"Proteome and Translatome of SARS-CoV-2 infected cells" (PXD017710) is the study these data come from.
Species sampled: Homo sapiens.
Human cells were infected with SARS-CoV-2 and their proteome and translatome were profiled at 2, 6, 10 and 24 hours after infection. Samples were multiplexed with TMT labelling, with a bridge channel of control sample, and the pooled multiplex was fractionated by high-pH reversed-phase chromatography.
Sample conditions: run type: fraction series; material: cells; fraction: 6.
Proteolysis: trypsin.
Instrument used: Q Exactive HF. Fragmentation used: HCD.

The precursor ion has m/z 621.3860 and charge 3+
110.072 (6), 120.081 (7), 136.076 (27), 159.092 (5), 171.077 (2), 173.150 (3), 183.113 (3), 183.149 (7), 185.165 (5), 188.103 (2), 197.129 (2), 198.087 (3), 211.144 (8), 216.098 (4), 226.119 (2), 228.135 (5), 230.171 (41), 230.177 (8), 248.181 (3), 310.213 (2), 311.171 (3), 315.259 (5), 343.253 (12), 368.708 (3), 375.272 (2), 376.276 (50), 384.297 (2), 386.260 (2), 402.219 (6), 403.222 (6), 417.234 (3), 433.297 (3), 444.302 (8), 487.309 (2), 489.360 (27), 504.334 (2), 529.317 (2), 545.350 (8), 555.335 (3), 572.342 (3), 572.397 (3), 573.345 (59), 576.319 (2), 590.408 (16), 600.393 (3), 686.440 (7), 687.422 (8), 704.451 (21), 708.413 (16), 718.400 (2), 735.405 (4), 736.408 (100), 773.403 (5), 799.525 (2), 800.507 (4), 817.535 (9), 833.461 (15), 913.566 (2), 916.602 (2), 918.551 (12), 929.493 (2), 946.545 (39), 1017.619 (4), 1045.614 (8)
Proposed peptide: [TMT6plex]-LTEYPLVINTLK[TMT6plex]
Estimated probability: 99%
Modified residues: a TMT 6/10/11-plex tag on the N-terminus and a TMT 6/10/11-plex tag on K12 | Formula: C82[13C]8H150N16[15N]2O23 | Calculated mass: 1861.1330 Da | Explained intensity: 84%
Annotated peaks: 376.28 -> y1, 489.36 -> y2, 590.41 -> y3, 704.45 -> y4, 817.54 -> y5, 916.60 -> y6, 343.25 -> b1, 444.30 -> b2, 573.35 -> b3, 736.41 -> b4, 833.46 -> b5, 946.55 -> b6, 1045.61 -> b7, 572.40 -> y3-H2O, 686.44 -> y4-H2O, 687.42 -> y4-NH3, 799.53 -> y5-H2O, 800.51 -> y5-NH3, 555.34 -> b3-H2O, 718.40 -> b4-H2O, 315.26 -> a1, 545.35 -> a3, 708.41 -> a4, 918.55 -> a6, 1017.62 -> a7, 183.15 -> internal PL-CO, 188.10 -> internal NT-CO, 198.09 -> internal NT-H2O, 211.14 -> internal PL, 216.10 -> internal NT, 228.14 -> internal IN, 310.21 -> internal PLV, 136.08 -> Imm-Y, 230.17 -> intact tag